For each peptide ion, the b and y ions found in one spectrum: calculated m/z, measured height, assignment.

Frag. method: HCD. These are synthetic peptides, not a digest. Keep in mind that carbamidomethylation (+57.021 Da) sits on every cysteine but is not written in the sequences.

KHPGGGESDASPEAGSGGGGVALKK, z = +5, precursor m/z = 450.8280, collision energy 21
```text
147.113|20 <y1+>
266.161|50 <b2+>
275.208|20 <y2+>
291.843|20 <y10+++>
332.164|10 <b7++>
334.529|20 <y12+++>
336.724|20 <y7++>
341.821|40 <b11+++>
365.235|30 <y8++>
375.680|10 <b8++>
388.292|20 <y3+>
393.745|80 <y9++>
409.895|999 <y14+++>
417.186|20 <b13+++>
433.194|210 <b9++>
437.261|90 <y10++>
438.905|50 <y15+++>
459.329|60 <y4+>
465.772|300 <y11++>
468.712|509 <b10++>
501.291|330 <y12++>
512.228|500 <b11++>
560.755|50 <b12++>
565.812|130 <y13++>
614.338|619 <y14++>
625.276|160 <b13++>
657.854|40 <y15++>
663.321|10 <b7+>
672.440|10 <y7+>
689.305|10 <b15++>
729.462|10 <y8+>
786.483|20 <y9+>
865.380|20 <b9+>
930.537|10 <y11+>
936.417|20 <b10+>
1001.574|20 <y12+>
```

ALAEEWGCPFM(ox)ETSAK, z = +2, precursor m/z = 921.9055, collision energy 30
```text
147.113|60 <y1+>
185.128|320 <b2+>
218.150|60 <y2+>
256.166|230 <b3+>
305.182|100 <y3+>
385.208|160 <b4+>
406.230|120 <y4+>
514.251|180 <b5+>
535.272|120 <y5+>
543.733|20 <y9++>
665.284|100 <y11++>
682.308|120 <y6+>
700.330|120 <b6+>
757.352|70 <b7+>
829.376|20 <y7+>
917.382|70 <b8+>
926.429|929 <y8+>
1086.459|280 <y9+>
1143.481|999 <y10+>
1329.560|470 <y11+>
1458.603|150 <y12+>
1587.645|50 <y13+>
1658.682|40 <y14+>
```

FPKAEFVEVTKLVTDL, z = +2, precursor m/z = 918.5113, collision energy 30
```text
132.102|60 <y1+>
245.128|420 <b2+>
247.129|210 <y2+>
348.177|270 <y3+>
373.223|509 <b3+>
444.261|579 <b4+>
447.245|140 <y4+>
474.745|40 <b8++>
560.329|90 <y5+>
573.303|579 <b5+>
574.803|110 <b10++>
638.850|290 <b11++>
688.424|270 <y6+>
695.392|999 <b12++>
720.372|450 <b6+>
732.403|40 <y13++>
744.927|729 <b13++>
789.472|300 <y7+>
795.451|270 <b14++>
796.451|410 <y14++>
819.440|559 <b7+>
844.977|330 <y15++>
852.964|460 <b15++>
888.540|170 <y8+>
948.483|480 <b8+>
1017.583|390 <y9+>
1047.551|639 <b9+>
1116.651|270 <y10+>
1148.599|519 <b10+>
1263.719|180 <y11+>
1276.694|140 <b11+>
1389.778|140 <b12+>
1392.762|110 <y12+>
1463.799|180 <y13+>
1488.846|130 <b13+>
1591.894|100 <y14+>
```

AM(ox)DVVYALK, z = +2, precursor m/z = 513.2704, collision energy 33
```text
147.113|340 <y1+>
219.080|260 <b2+>
260.197|280 <y2+>
331.234|320 <y3+>
334.107|320 <b3+>
433.175|80 <b4+>
477.752|80 <y8++>
494.297|519 <y4+>
532.244|30 <b5+>
593.366|529 <y5+>
692.434|270 <y6+>
695.307|20 <b6+>
807.461|999 <y7+>
954.496|30 <y8+>
```

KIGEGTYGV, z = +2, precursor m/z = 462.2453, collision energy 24
```text
118.086|400 <y1+>
175.108|999 <y2+>
242.186|60 <b2+>
299.208|20 <b3+>
338.171|210 <y3+>
375.195|20 <b7++>
403.706|90 <b8++>
428.250|90 <b4+>
485.272|30 <b5+>
496.240|40 <y5+>
586.320|310 <b6+>
682.304|80 <y7+>
749.383|719 <b7+>
806.404|619 <b8+>
```

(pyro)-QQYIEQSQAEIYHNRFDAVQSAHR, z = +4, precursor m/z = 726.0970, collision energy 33
```text
175.119|320 <y1+>
240.098|969 <b2+>
312.178|40 <y2+>
403.161|999 <b3+>
470.247|100 <y4+>
516.245|130 <b4+>
534.262|30 <y13+++>
593.807|80 <y10++>
598.306|140 <y5+>
638.650|70 <y16+++>
650.829|300 <y11++>
681.337|40 <y17+++>
697.374|50 <y6+>
710.347|190 <y18+++>
719.358|480 <y12++>
768.411|270 <y7+>
773.346|40 <b6+>
800.890|699 <y13++>
857.432|509 <y14++>
883.438|50 <y8+>
921.953|480 <y15++>
957.472|669 <y16++>
1021.501|250 <y17++>
1030.506|70 <y9+>
1065.017|500 <y18++>
1129.047|50 <y19++>
1193.568|100 <y20++>
```

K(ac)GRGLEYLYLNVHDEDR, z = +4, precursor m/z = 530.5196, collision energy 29
```text
175.119|70 <y1+>
228.134|60 <b2+>
277.674|50 <b5++>
290.146|60 <y2+>
336.141|80 <y5++>
342.195|210 <b6++>
385.675|50 <y6++>
387.516|30 <y9+++>
419.188|60 <y3+>
423.727|170 <b7++>
441.257|10 <b4+>
442.696|210 <y7++>
480.269|40 <b8++>
499.239|460 <y8++>
534.215|130 <y4+>
554.341|150 <b5+>
580.770|999 <y9++>
637.312|360 <y10++>
650.322|50 <y16+++>
671.274|290 <y5+>
683.383|639 <b6+>
718.844|140 <y11++>
770.343|100 <y6+>
846.447|450 <b7+>
884.386|230 <y7+>
959.531|90 <b8+>
997.470|90 <y8+>
1160.533|40 <y9+>
```

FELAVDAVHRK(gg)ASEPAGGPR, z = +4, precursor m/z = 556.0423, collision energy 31
```text
175.119|20 <y1+>
277.118|420 <b2+>
277.656|120 <y6++>
386.215|100 <y4+>
390.202|30 <b3+>
457.252|50 <y5+>
461.239|30 <b4+>
516.278|50 <y14+++>
554.305|200 <y6+>
554.620|120 <y15+++>
587.643|280 <y16+++>
611.322|430 <y17+++>
620.331|100 <y11++>
649.017|999 <y18+++>
683.347|30 <y7+>
688.861|230 <y12++>
692.031|210 <y19+++>
738.395|110 <y13++>
746.372|20 <b7+>
770.379|70 <y8+>
773.914|100 <y14++>
831.427|300 <y15++>
880.961|170 <y16++>
916.480|130 <y17++>
```

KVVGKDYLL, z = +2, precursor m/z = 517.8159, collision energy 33
```text
132.102|300 <y1+>
228.171|250 <b2+>
245.186|250 <y2+>
327.239|200 <b3+>
384.261|75 <b4+>
395.727|100 <b7++>
452.269|100 <b8++>
512.355|125 <b5+>
627.382|125 <b6+>
651.371|100 <y5+>
708.393|425 <y6+>
790.446|350 <b7+>
807.461|999 <y7+>
903.530|200 <b8+>
906.529|350 <y8+>
```

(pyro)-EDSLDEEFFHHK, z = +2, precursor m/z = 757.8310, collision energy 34
```text
147.113|200 <y1+>
227.066|110 <b2+>
284.172|999 <y2+>
314.098|280 <b3+>
421.231|669 <y3+>
427.182|400 <b4+>
487.230|90 <y7++>
542.209|490 <b5+>
544.743|150 <y8++>
568.299|370 <y4+>
601.285|50 <y9++>
644.801|50 <y10++>
671.252|170 <b6+>
715.367|500 <y5+>
800.294|150 <b7+>
844.410|380 <y6+>
947.363|30 <b8+>
973.453|380 <y7+>
1088.480|649 <y8+>
1201.564|40 <y9+>
1231.490|40 <b10+>
1368.549|20 <b11+>
```

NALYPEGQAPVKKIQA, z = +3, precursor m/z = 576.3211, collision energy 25
```text
186.087|160 <b2+>
218.114|30 <y2+>
299.171|350 <b3+>
331.198|10 <y3+>
459.293|10 <y4+>
462.235|50 <b4+>
520.317|30 <y10++>
584.838|30 <y11++>
633.364|999 <y12++>
714.896|509 <y13++>
771.438|200 <y14++>
783.509|40 <y7+>
854.546|10 <y8+>
```

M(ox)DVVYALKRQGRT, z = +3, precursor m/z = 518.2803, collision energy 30
```text
263.070|190 <b2+>
362.138|210 <b3+>
373.225|10 <y6++>
429.767|20 <y7++>
465.286|110 <y8++>
546.817|579 <y9++>
596.352|999 <y10++>
645.886|410 <y11++>
703.399|250 <y12++>
```

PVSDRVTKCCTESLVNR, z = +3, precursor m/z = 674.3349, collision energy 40
```text
175.119|999 <y1+>
197.128|200 <b2+>
284.160|50 <b3+>
289.162|130 <y2+>
388.230|150 <y3+>
399.187|60 <b4+>
501.314|150 <y4+>
522.269|40 <b9++>
555.289|160 <b5+>
588.346|629 <y5+>
654.357|40 <b6+>
717.389|270 <y6+>
755.405|100 <b7+>
811.909|90 <y13++>
818.437|290 <y7+>
883.500|170 <b8+>
912.938|290 <y15++>
962.472|210 <y16++>
978.467|250 <y8+>
1138.498|190 <y9+>
1266.593|70 <y10+>
1367.641|80 <y11+>
```